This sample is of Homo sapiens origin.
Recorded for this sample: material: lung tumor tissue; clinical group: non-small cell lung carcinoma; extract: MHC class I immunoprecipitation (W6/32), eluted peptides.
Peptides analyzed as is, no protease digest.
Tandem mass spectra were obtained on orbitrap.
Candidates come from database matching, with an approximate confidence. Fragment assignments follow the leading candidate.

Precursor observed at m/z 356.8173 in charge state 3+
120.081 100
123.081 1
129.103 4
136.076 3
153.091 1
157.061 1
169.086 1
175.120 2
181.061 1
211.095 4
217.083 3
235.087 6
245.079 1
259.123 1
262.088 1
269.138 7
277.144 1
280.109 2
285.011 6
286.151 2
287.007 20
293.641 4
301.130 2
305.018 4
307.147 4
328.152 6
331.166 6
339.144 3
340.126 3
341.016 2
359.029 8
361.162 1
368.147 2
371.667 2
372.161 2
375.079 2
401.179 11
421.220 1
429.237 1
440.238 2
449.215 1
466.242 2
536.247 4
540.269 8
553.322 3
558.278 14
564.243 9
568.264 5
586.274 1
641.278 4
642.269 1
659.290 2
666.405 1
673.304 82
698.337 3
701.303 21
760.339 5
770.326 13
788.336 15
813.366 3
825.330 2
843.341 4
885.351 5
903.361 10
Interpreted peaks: y3 at 368.147, b2 at 245.079, b3 at 401.179, b4 at 564.243, b5 at 701.303, b6 at 788.336, b7 at 903.361, b6-H2O at 770.326, b7-H2O at 885.351, a2 at 217.083, a4 at 536.247, a5 at 673.304, a6 at 760.339, internal-ER at 286.151, internal-YH at 301.130, internal-HSD at 340.126, internal-ERY at 449.215, internal-ERYH at 586.274, imm. F at 120.081, imm. Y at 136.076
Possible identities:
  DERYHSDF	secure, 99%
Modified residues: none; Elemental formula: C46H61N13O17; Monoisotopic mass: 1067.4308 Da; Bonds covered: 6 of 7; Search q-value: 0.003; Source protein: Scaffold attachment factor B1 (SAFB, Q15424)